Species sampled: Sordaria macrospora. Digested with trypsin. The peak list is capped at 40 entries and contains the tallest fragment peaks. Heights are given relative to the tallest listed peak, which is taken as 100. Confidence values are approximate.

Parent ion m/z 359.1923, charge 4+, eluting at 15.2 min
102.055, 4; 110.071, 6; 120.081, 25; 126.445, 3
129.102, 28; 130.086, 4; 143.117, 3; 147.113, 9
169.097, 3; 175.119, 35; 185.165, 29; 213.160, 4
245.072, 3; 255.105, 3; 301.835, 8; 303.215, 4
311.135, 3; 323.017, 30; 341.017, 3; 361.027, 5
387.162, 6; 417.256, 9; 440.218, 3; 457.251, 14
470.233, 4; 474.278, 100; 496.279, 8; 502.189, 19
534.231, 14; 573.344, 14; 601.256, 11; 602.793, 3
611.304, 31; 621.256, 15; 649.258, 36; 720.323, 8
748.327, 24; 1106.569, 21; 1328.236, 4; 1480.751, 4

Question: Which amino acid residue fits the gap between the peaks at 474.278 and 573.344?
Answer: Measured gap 99.066 versus residue mass 99.068: a match to valine (V).

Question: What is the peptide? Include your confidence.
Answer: LVDDRDFVGNKR, 0.99

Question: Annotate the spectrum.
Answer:
120.081 imm F
175.119 y1
185.165 a2
213.160 b2
303.215 y2
387.162 internal-DDR
417.256 y3
457.251 y4-NH3
474.278 y4
496.279 y8^2
502.189 internal-DDRD
534.231 internal-DRDF
573.344 y5
602.793 y10-NH3^2
611.304 y10^2
1106.569 y9

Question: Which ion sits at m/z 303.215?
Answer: For m/z 303.215, the assignment is y2: the last 2 residues (KR), charge 1+.

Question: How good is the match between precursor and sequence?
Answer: The m/z should be 359.1928 in theory, so the error is -1.5 ppm.

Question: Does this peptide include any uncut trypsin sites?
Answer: The chain stayed uncut after R5 and K11, which makes 2.

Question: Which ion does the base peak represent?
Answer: m/z 474.278 represents y4, namely the last 4 residues (GNKR), charge 1+.